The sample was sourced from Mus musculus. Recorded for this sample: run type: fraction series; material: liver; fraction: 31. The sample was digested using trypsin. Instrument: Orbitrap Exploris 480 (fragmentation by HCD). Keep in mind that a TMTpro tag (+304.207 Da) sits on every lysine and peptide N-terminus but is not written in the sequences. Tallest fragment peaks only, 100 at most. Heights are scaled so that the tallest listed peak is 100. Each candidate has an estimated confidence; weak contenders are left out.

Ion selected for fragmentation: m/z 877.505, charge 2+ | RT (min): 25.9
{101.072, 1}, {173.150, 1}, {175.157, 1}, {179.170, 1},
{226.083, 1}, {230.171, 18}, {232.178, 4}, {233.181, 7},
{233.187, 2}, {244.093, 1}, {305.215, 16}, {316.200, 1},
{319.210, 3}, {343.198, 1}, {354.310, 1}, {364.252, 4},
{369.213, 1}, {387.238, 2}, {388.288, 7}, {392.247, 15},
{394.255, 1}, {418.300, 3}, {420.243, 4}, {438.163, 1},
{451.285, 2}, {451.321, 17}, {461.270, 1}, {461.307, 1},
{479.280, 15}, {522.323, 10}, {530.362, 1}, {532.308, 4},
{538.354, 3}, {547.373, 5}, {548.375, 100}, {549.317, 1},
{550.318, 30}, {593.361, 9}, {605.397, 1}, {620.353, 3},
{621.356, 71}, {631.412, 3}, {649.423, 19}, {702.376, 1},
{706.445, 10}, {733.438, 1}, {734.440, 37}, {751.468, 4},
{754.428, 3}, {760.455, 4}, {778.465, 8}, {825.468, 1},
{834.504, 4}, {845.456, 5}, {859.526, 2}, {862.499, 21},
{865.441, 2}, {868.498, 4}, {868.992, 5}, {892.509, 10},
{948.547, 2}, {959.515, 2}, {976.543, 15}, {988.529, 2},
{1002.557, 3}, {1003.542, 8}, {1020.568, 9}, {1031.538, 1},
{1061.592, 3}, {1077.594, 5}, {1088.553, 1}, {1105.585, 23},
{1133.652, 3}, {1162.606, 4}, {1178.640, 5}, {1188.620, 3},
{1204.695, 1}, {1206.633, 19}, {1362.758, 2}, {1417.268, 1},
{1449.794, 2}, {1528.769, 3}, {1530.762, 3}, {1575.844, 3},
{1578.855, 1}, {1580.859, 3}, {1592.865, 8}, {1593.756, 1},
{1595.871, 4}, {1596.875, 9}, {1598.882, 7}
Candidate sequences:
1) SSAAIQNETPK (prob. 0.99)
Elemental formula: C63[13C]14H130N16[15N]4O25; Backbone bonds with an ion: 10 of 10; Source protein: Protein FAM76B (Fam76b, Q80XP8); Measured neutral mass: 1752.995 Da
Assigned peaks: 101.072 is imm Q | 226.083 is internal NE-18 | 244.093 is internal NE | 305.215 is cleaved tag | 343.198 is internal SAAI | 364.252 is a1 | 392.247 is b1 | 451.285 is a2 | 451.321 is y1 | 461.270 is b2-18 | 479.280 is b2 | 522.323 is a3 | 530.362 is y2-18 | 532.308 is b3-18 | 548.375 is y2 | 550.318 is b3 | 593.361 is a4 | 621.356 is b4 | 631.412 is y3-18 | 649.423 is y3 | 706.445 is a5 | 734.440 is b5 | 760.455 is y4-18 | 778.465 is y4 | 834.504 is a6 | 862.499 is b6 | 868.498 is prec-18(2+) | 868.992 is prec-17(2+) | 892.509 is y5 | 948.547 is a7 | 959.515 is b7-17 | 976.543 is b7 | 1002.557 is y6-18 | 1003.542 is y6-17 | 1020.568 is y6 | 1077.594 is a8 | 1088.553 is b8-17 | 1105.585 is b8 | 1133.652 is y7 | 1178.640 is a9 | 1188.620 is b9-18 | 1204.695 is y8 | 1206.633 is b9 | 1362.758 is y10